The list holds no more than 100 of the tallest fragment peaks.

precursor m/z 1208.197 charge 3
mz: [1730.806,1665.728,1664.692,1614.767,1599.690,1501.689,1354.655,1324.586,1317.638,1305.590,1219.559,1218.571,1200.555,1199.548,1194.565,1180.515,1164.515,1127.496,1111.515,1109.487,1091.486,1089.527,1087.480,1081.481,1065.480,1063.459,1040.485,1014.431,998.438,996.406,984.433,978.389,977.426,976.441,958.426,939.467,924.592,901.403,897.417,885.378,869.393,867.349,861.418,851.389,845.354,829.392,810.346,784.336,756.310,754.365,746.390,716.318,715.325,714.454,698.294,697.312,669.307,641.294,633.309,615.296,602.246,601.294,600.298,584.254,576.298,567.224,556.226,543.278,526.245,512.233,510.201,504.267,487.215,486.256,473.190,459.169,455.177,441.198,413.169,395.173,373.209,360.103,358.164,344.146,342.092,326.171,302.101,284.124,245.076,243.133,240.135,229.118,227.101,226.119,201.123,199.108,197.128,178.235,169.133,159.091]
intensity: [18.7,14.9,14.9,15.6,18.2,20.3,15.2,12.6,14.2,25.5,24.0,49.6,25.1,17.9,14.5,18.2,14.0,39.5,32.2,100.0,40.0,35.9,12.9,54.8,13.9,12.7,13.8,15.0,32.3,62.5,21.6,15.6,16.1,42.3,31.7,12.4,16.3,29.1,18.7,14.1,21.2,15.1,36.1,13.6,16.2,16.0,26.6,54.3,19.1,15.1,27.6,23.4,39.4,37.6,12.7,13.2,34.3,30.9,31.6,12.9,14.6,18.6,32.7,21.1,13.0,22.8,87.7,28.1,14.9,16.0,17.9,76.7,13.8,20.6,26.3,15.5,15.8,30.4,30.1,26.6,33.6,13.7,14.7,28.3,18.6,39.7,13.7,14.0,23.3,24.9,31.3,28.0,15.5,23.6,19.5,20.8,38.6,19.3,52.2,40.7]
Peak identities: 504.27 [y4]; 633.31 [y5 +E]; 746.39 [y6 +L]; 861.42 [y7 +D]; 976.44 [y8 +D]; 1089.53 [y9 +L]; 1218.57 [y10 +E]; 1317.64 [y11 +V]; 227.10 [b2 +EP]; 885.38 [b8]; 1014.43 [b9 +E]; 1127.50 [b10 +L]; 784.34 [b14(2+)]; 243.13 [y2-H2O]; 358.16 [y3-H2O]; 486.26 [y4-H2O]; 615.30 [y5-H2O]; 958.43 [y8-H2O]; 1200.56 [y10-H2O]; 1501.69 [y13-H3PO4]; 1614.77 [y14-H3PO4]; 1199.55 [y21-H3PO4(2+)]; 395.17 [b3-H2O]; 510.20 [b4-H2O]; 567.22 [b5-H2O]; 810.35 [b7-H2O]; 867.35 [b8-H2O]; 996.41 [b9-H2O]; 1109.49 [b10-H2O]; 1305.59 [b12-H2O]; 1664.69 [b15-H2O]; 199.11 [a2]; 326.17 [internal PVE]; 342.09 [internal EDD-H2O]; 344.15 [internal VED]; 360.10 [internal EDD]; 441.20 [internal PVED]; 459.17 [internal VEDD]; 473.19 [internal EDDI]; 556.23 [internal PVEDD]; 669.31 [internal PVEDDI]; 159.09 [immonium W]
What it could be:
#1 EPWDGKDGELPVEDDIDLS(ph)DVELDDLEKDEL [firm, 99%]
Chemical formula: C152H233N34O66P
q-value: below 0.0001
Taxon: Mus musculus

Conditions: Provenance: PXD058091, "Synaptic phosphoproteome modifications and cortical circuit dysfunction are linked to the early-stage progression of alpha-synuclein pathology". Derived from Mus musculus. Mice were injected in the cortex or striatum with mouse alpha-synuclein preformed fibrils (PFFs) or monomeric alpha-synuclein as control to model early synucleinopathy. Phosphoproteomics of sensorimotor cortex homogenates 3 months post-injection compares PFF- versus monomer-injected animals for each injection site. Sample details: strain: C57; material: sensorimotor cortex homogenate; treatment: alpha-synuclein preformed fibrils; time: 3 months post-injection; extract: phosphopeptide enrichment (PolyMAC). enzyme=trypsin. The mass spectrometer used was Orbitrap Fusion Lumos, with HCD as the fragmentation method.